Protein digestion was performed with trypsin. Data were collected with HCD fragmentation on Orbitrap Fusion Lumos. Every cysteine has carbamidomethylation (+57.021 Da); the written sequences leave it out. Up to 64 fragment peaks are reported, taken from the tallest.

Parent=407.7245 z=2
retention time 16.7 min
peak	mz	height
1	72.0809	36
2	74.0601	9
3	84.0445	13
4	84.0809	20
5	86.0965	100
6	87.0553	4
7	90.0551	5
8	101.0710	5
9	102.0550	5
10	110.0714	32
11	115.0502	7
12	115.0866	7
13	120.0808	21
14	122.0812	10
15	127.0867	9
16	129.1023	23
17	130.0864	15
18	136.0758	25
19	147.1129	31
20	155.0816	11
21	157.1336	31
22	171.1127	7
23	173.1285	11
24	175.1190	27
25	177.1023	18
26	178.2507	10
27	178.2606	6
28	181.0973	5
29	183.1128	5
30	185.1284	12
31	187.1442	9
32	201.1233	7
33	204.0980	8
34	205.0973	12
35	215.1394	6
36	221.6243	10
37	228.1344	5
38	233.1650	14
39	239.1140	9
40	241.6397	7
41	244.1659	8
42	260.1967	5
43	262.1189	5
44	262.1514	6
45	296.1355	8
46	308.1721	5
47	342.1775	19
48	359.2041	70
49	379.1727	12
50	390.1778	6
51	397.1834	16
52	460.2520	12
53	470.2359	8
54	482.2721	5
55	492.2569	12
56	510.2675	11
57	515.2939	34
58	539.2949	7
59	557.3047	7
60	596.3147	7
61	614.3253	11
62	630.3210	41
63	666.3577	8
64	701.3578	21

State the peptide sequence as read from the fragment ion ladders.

The 2+ precursor at m/z 407.7245 corresponds to a neutral mass of 813.434 Da.

y fragments, read from the C-terminus, starting with one water and one proton (19.018):
y1 175.1190: +156.1012 = R
y2 262.1514: +87.0324 = S
y3 359.2041: +97.0527 = P
y? 515.2939: +156.0898 = a gap that fits R, or G + V (order open)
y? 630.3210: +115.0271 = D
y? 701.3578: +71.0368 = A
Spacing between the final y ion and MH+: 113.08 = L/I

These singly charged ions give only part of the sequence: LAD<gap 156.0898>PSR. L = Leu or Ile.

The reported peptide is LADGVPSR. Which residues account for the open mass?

156.0898: GV, 156.090 by calculation
The whole peptide comes to 813.434 Da, against 813.434 measured.

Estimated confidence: 99%
What each peak is:
- 86.10: imm. L/I
- 359.20: y(3)
- 630.32: y(6)
- 72.08: imm. V
- 515.29: y(5)
- 157.13: a(2)
- 175.12: y(1)
- 701.36: y(7)
- 342.18: y(3)-NH3
- 185.13: b(2)
- 262.15: y(2)